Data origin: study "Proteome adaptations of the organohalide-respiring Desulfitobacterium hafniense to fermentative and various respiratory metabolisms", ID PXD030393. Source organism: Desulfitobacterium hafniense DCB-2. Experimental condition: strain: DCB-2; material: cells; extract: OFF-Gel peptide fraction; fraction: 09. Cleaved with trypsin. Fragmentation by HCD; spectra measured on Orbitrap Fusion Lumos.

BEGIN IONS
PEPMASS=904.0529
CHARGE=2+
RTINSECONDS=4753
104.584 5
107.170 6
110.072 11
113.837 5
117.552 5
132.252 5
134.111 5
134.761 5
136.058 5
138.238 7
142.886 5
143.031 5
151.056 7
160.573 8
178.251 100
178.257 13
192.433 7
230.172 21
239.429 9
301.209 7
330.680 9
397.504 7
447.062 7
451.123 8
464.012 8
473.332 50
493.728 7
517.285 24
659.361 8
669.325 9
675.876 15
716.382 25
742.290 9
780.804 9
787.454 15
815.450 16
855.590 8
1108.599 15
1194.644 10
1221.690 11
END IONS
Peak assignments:
y2: 473.332
y6: 855.590
b3: 517.285
b5: 659.361
b6: 716.382
b7: 815.450
b10: 1108.599
b11: 1221.690
a7: 787.454
immonium H: 110.072
tag ion: 230.172
Match: (+229.16)-TADAAGVHGVIIPK(+229.16) (confidence 0.99)
Mods: a TMT 6/10/11-plex tag on the N-terminus and a TMT 6/10/11-plex tag on K14
Molecular formula: C76[13C]8H141N19[15N]2O22
Precursor mass error: +7.9 ppm
Share of listed intensity explained: 40%
Bond coverage: 8 of 13
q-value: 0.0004
Source protein: RNA methyltransferase, TrmH family, group 3 (Dhaf_0401, B8G1U5)
Position in protein: 116-129
Species: Desulfitobacterium hafniense
Observed mass: 1806.091 Da
Order taken from the database: T1-D3, G9-V10, P13-K14